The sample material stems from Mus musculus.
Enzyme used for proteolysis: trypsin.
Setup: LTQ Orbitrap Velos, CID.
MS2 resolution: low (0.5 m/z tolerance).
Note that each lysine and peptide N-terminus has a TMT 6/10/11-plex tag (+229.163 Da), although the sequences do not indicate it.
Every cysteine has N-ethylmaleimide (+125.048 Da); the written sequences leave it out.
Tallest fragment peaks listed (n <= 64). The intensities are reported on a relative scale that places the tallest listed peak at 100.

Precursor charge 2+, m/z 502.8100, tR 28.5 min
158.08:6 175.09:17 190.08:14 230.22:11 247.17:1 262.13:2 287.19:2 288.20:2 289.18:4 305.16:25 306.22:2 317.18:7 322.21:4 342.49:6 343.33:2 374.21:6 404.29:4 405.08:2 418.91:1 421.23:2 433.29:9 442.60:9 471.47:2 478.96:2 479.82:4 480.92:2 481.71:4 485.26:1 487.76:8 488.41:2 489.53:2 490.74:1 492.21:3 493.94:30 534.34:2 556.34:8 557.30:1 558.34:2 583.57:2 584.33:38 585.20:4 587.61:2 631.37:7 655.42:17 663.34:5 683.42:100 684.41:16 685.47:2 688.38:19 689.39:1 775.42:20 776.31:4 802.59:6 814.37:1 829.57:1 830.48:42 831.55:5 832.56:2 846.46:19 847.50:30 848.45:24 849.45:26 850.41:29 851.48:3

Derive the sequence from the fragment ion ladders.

Charge 2+ and m/z 502.8100 put the neutral mass of the precursor at 1003.605 Da.

The y-ion series, read from the C-terminus, with a start of 19.018 (water plus a proton):
y1 175.09: +156.07 = R
y2 322.21: +147.12 = F
y3 421.23: +99.02 = V
y5 631.37: +210.14 = a mass that would fit L/I + P
y6 688.38: +57.01 = G
The last y ion falls 316.23 short of MH+, which corresponds to S with the terminal +229.16

b series, read from the N-terminus, starting from a proton (1.007):
b1 317.18: +316.17 = S with the terminal +229.16
b2 374.21: +57.03 = G
b4 584.33: +210.12 = a mass that would fit L/I + P
b5 683.42: +99.09 = V
b6 830.48: +147.06 = F
Taking water and the last b ion from MH+ leaves 156.12 = R

Result: SG<gap 210.12>VFR, incomplete where a mass is shown.

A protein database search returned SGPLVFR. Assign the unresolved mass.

- PL: calculated 210.137, observed 210.12
Peptide mass: 1003.602 Da (calculated).

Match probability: 99%
Fragment ions: 175.09: y1, 322.21: y2, 421.23: y3, 631.37: y5, 688.38: y6, 317.18: b1, 374.21: b2, 584.33: b4, 683.42: b5, 830.48: b6, 158.08: y1-NH3, 305.16: y2-NH3, 404.29: y3-NH3, 289.18: a1, 556.34: a4, 655.42: a5, 493.94: parent-H2O++, 585.20: b4 isotope, 684.41: b5 isotope, 689.39: y6 isotope, 831.55: b6 isotope